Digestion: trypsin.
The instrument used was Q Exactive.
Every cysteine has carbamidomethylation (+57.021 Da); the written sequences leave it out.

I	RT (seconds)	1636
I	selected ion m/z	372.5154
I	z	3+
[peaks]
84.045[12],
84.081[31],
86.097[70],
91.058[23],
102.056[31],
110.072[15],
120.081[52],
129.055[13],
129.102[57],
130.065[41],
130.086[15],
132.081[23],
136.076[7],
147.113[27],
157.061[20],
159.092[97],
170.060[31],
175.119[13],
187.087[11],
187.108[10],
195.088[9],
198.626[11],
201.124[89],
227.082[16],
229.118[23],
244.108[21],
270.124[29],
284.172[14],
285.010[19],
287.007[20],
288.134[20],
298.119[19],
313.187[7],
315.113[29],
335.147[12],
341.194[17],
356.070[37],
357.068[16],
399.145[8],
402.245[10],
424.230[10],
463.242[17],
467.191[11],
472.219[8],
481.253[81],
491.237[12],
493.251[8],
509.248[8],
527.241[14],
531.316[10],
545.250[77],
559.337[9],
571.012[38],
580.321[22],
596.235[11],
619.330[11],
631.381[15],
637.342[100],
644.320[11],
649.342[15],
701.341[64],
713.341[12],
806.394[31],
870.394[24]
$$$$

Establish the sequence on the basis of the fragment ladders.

Taking the precursor at m/z 372.5154 with its charge of 3+, we get a neutral mass of 1114.524 Da.

y series, read from the C-terminus, beginning at water plus a proton (19.018):
y1 147.113: +128.095 = K
y2 284.172: +137.059 = H
y3 341.194: +57.022 = G
y5 545.250: +204.056 = perhaps G + M(+15.99) (order unknown)
y6 644.320: +99.070 = V
y7 701.341: +57.021 = G
Gap from the last y ion to MH+: 414.19 = a gap, left open

The b series is read from the N-terminus and starts from a proton (1.007):
b2 229.118: +228.111 = perhaps D + L/I, or E + V, or M + P (order unknown)
b4 472.219: +243.101 = perhaps D + Q, or E + N, or G + W (order unknown)

From b 229.118, y 701.341 and the neutral mass: 186.08 = W

Putting the steps together: [228.111 Da]WGV[204.056 Da]GHK. This is not a full sequence.

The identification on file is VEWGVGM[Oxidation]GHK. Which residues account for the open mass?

VE accounts for the 228.111 gap (calc. 228.111).
GM[Oxidation] accounts for the 204.056 gap (calc. 204.057).
Calculated mass 1114.523 Da; observed 1114.524 Da.

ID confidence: 99%
Ion assignments: 84.045 [imm E-H2O], 84.081 [imm K-NH3], 102.056 [imm E], 110.072 [imm H], 129.102 [y1-H2O], 130.086 [y1-NH3], 147.113 [y1], 159.092 [imm W], 201.124 [a2], 229.118 [b2], 284.172 [y2], 341.194 [y3], 399.145 [internal GM[Oxidation]GH], 424.230 [y4-CH4SO], 472.219 [b4], 481.253 [y5-CH4SO], 545.250 [y5], 580.321 [y6-CH4SO], 637.342 [y7-CH4SO], 644.320 [y6], 701.341 [y7], 870.394 [y8-NH3]